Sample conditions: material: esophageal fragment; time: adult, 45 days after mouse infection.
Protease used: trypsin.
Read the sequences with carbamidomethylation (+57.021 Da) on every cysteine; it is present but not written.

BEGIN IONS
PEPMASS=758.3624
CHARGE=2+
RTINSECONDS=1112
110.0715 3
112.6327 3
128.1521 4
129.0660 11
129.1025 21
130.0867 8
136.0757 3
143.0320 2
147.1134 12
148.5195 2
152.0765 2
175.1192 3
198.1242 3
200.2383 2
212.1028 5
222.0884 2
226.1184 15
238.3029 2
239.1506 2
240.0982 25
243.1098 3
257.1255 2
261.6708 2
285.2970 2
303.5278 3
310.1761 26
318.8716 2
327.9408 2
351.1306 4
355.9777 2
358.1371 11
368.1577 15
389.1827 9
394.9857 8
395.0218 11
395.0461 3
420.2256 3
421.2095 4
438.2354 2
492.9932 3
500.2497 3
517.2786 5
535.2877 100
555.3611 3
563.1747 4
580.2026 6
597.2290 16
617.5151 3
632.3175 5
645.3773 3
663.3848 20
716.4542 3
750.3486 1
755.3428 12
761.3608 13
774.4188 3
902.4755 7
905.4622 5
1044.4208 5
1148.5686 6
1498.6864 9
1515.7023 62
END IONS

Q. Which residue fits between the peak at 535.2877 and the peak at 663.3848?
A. Gap 128.0971: lysine (K), residue mass 128.0950.

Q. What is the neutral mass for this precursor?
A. 1514.710 Da, i.e. (m/z − 1.00728) × 2.

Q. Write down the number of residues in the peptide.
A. Length: 12 residues.

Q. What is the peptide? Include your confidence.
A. {"[Gln->pyro-Glu]-QQQNDQQKPQYK": "99%"}

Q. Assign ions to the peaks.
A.
147.11	y1 +K
310.18	y2 +Y
438.24	y3 +Q
535.29	y4 +P
663.38	y5 +K
1148.57	y9
240.10	b2 +[Gln->pyro-Glu]-QQ
368.16	b3 +Q
597.23	b5 +ND
129.10	y1-H2O
130.09	y1-NH3
420.23	y3-H2O
421.21	y3-NH3
517.28	y4-H2O
774.42	y6-NH3
902.48	y7-NH3
222.09	b2-H2O
351.13	b3-NH3
580.20	b5-NH3
212.10	a2
198.12	int. PQ-CO
226.12	int. PQ
243.11	int. QN
257.13	int. QQ
358.14	int. QND
389.18	int. PQY
500.25	int. DQQK
136.08	imm Y

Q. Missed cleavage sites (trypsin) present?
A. There are none.

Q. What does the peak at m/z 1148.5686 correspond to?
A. m/z: 1148.5686 | Ion: y9 | Description: the last 9 residues (NDQQKPQYK), charge 1+